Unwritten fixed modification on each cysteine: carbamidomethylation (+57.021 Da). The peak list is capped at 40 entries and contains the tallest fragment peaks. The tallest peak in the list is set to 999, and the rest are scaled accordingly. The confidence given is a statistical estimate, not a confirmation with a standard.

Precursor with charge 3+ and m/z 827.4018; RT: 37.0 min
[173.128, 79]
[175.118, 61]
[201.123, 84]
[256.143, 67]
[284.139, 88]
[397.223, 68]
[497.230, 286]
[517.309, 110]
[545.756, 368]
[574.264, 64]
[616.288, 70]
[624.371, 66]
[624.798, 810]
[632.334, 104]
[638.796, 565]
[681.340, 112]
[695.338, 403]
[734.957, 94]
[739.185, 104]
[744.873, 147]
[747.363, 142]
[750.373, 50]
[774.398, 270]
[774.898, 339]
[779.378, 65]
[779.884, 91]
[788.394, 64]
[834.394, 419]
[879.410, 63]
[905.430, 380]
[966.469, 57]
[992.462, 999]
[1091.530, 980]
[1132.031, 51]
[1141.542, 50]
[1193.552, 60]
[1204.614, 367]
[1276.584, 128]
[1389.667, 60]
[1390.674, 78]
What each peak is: y1 (175.118), y4 (517.309), y5 (632.334), y6 (747.363), y7 (834.394), y8 (905.430), y9 (992.462), y10 (1091.530), y11 (1204.614), b2 (201.123), b6 (750.373), b7 (879.410), b8²⁺ (497.230), b9²⁺ (545.756), b10 (1276.584), b10²⁺ (638.796), b11 (1389.667), b11²⁺ (695.338), b12²⁺ (744.873), b13²⁺ (788.394), y19-NH3²⁺ (1132.031), b13-H2O²⁺ (779.378), a2 (173.128), internal-PW-CO (256.143), internal-PW (284.139), internal-PWI (397.223), b13-H2O²⁺ 13C (779.884), b11 13C (1390.674)
Candidate sequences: {"TVQFHHENPWIVSASDDQTIR": "very strong"}
Monoisotopic mass: 2479.1880 Da
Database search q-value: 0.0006
Precursor neutral mass: 2479.184 Da
Residues the ladder does not order: T1-V2, Q3-H6, Q18-I20

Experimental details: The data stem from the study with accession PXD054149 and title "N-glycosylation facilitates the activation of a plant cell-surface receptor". The material is from Arabidopsis thaliana. Protein cleavage by trypsin. MS/MS on Orbitrap Fusion Lumos, fragmentation by HCD.